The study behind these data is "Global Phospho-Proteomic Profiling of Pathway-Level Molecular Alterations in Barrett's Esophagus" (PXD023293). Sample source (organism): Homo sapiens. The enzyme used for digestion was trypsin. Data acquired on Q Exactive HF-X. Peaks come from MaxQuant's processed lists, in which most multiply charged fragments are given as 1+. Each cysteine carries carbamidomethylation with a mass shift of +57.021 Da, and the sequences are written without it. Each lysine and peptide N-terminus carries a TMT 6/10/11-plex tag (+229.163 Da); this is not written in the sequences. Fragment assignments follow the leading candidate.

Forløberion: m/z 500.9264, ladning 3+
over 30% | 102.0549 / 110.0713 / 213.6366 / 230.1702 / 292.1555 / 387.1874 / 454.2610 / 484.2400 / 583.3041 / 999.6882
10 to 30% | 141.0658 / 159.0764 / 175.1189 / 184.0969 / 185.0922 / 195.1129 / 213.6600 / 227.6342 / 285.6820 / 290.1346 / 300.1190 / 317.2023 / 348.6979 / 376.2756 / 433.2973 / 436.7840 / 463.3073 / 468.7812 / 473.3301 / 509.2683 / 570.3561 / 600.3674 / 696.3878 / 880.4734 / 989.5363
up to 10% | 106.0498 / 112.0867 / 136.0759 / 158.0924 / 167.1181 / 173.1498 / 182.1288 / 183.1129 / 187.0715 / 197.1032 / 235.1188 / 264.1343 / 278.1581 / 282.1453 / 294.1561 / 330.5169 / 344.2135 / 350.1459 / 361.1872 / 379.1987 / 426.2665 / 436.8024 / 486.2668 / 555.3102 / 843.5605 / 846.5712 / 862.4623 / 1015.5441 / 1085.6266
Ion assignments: y1 106.0498, y3 290.1346, y4 387.1874, y5 484.2400, b1 317.2023, b2 454.2610, b2++ 227.6342, b3 583.3041, b3++ 292.1555, b4 696.3878, b4++ 348.6979, b6 880.4734, b7++ 509.2683, b6-H2O 862.4623, a2 426.2665, a3 555.3102, int PP-CO 167.1181, int PS 185.0922, int PP 195.1129, int HP 235.1188, int PPS-H2O 264.1343, int PPS 282.1453, int PPPS 379.1987, imm. E 102.0549, imm. H 110.0713, cleaved tag 230.1702
Candidate sequences: {"SHELPSHPPPSS": "99%"}
Formula: C63[13C]4H102N17[15N]O21
Mass error: +0.1 ppm
Share of listed intensity explained: 54%
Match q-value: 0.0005
From protein: Alpha-hemoglobin-stabilizing protein (AHSP, Q9NZD4)
Organism: Homo sapiens
Residues the ladder does not order: P5-S6, P10-S11